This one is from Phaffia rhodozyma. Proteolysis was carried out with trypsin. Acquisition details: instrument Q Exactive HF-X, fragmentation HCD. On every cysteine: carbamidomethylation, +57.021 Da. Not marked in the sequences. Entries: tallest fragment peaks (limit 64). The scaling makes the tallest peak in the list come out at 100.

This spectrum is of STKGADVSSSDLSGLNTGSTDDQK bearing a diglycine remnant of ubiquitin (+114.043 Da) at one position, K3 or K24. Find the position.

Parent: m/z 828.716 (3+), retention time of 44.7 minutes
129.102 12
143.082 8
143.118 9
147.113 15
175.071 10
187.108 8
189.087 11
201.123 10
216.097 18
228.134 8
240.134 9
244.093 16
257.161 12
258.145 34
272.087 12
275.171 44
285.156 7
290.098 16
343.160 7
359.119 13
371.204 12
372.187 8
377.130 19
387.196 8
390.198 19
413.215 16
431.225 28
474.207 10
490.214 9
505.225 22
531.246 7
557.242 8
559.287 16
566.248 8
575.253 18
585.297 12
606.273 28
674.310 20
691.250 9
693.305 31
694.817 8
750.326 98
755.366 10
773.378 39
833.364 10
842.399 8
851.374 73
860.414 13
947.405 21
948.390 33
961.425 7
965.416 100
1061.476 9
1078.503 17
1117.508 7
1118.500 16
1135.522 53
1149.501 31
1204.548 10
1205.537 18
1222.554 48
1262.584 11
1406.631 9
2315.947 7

It is K3, and not K24, that fits y(7) at 750.326, y(8) at 851.374 and y(11) at 1135.522. The modification is on K3: STK(gg)GADVSSSDLSGLNTGSTDDQK.

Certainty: 99%
Peak identities: 147.113 y(1) | 275.171 y(2) | 390.198 y(3) | 505.225 y(4) | 606.273 y(5) | 693.305 y(6) | 750.326 y(7) | 851.374 y(8) | 965.416 y(9) | 1078.503 y(10) | 1135.522 y(11) | 1222.554 y(12) | 189.087 b(2) | 431.225 b(3) | 559.287 b(5) | 674.310 b(6) | 773.378 b(7) | 387.196 b(7)(2+) | 860.414 b(8) | 1149.501 b(11) | 575.253 b(11)(2+) | 1262.584 b(12) | 1406.631 b(14) | 129.102 y(1)-H2O | 257.161 y(2)-H2O | 258.145 y(2)-NH3 | 372.187 y(3)-H2O | 833.364 y(8)-H2O | 947.405 y(9)-H2O | 948.390 y(9)-NH3 | 474.207 y(9)-H2O(2+) | 1061.476 y(10)-NH3 | 531.246 y(10)-NH3(2+) | 1117.508 y(11)-H2O | 1118.500 y(11)-NH3 | 1204.548 y(12)-H2O | 1205.537 y(12)-NH3 | 413.215 b(3)-H2O | 755.366 b(7)-H2O | 842.399 b(8)-H2O | 566.248 b(11)-H2O(2+) | 694.817 b(14)-H2O(2+) | 175.071 internal-SS | 187.108 internal-VS | 201.123 internal-LS | 216.097 internal-NT | 228.134 internal-LN | 244.093 internal-DQ | 272.087 internal-SSD-H2O | 285.156 internal-GLN | 290.098 internal-SSD | 343.160 internal-GADV | 359.119 internal-DDQ | 371.204 internal-K(gg)GA | 377.130 internal-SSSD